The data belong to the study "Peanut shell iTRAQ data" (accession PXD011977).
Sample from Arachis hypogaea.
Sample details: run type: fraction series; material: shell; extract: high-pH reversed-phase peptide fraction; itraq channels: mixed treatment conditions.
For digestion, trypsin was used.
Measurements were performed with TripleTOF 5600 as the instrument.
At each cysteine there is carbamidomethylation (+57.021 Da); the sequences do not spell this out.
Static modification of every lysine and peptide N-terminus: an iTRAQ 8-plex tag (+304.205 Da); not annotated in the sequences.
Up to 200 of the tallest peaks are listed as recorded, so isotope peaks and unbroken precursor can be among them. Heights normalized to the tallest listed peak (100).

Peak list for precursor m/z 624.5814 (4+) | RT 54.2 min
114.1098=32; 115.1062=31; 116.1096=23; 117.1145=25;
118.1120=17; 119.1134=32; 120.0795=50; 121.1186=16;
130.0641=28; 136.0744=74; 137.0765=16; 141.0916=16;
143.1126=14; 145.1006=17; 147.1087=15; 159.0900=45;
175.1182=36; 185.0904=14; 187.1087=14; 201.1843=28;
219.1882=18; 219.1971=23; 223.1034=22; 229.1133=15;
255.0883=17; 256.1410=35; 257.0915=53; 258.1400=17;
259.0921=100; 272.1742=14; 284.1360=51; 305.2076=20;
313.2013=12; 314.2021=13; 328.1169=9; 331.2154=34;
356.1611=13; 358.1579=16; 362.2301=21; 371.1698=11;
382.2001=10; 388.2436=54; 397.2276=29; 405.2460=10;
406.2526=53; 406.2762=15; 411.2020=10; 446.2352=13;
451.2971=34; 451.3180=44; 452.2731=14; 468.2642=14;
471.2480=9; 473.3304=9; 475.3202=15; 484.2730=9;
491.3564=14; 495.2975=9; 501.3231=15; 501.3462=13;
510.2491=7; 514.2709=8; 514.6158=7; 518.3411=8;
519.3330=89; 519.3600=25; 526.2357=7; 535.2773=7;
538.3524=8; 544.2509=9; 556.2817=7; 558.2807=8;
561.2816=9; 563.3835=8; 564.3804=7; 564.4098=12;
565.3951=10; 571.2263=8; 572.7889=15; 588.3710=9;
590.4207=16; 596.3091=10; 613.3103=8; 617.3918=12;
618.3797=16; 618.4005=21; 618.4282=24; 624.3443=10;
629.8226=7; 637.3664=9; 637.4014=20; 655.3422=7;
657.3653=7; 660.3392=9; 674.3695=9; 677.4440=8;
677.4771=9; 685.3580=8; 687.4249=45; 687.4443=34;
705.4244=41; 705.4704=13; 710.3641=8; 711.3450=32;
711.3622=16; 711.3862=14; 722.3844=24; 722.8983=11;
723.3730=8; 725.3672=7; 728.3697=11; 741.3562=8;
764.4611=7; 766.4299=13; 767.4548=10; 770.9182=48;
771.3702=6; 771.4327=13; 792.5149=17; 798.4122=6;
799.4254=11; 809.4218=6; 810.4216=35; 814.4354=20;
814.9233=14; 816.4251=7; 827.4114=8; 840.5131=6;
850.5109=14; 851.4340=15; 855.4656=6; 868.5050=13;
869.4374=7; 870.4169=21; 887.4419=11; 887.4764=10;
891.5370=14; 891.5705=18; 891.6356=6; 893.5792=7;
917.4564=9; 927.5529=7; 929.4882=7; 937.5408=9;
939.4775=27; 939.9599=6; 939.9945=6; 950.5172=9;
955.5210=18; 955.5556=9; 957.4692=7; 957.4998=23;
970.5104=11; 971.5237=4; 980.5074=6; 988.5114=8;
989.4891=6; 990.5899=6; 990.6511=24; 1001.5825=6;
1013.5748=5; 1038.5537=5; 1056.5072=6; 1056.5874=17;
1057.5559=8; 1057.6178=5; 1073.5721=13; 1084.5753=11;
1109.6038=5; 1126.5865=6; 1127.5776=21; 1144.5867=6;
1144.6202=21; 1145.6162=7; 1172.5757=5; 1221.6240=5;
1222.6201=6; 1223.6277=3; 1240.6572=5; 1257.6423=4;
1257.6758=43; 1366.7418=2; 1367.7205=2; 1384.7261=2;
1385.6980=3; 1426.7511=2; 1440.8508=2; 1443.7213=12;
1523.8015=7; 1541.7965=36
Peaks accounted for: 175.1182 [y1], 331.2154 [y2], 561.2816 [y4], 816.4251 [y7], 887.4764 [y8], 1073.5721 [y10], 1144.6202 [y11], 382.2001 [y11^3], 1257.6758 [y12], 722.3844 [y13^2], 770.9182 [y14^2], 514.2709 [y14^3], 814.4354 [y15^2], 939.4775 [y17^2], 406.2526 [b1], 519.3330 [b2], 618.4005 [b3], 868.5050 [b5], 955.5210 [b6], 544.2509 [y4-17], 728.3697 [y6-17], 798.4122 [y7-18], 1126.5865 [y11-18], 1127.5776 [y11-17], 1240.6572 [y12-17], 1426.7511 [y13-17], 1523.8015 [y14-17], 887.4419 [y16-17^2], 980.5074 [y18-17^2], 501.3231 [b2-18], 687.4249 [b4-18], 850.5109 [b5-18], 937.5408 [b6-18], 491.3564 [a2], 590.4207 [a3], 840.5131 [a5], 371.1698 [internal SPW], 136.0744 [imm(Y)], 159.0900 [imm(W)], 114.1098 [reporter ion], 115.1062 [reporter ion], 116.1096 [reporter ion], 117.1145 [reporter ion], 118.1120 [reporter ion], 119.1134 [reporter ion], 121.1186 [reporter ion], 137.0765 [imm(Y)+i], 1145.6162 [y11+i]
Shortlist:
* TLVSYSPWIASVAAAIDDRR - confident, 99%
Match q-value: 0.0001; Precursor neutral mass: 2494.296 Da; Order not fixed by the main ion series: S4-Y5, S11-V12, A14-I16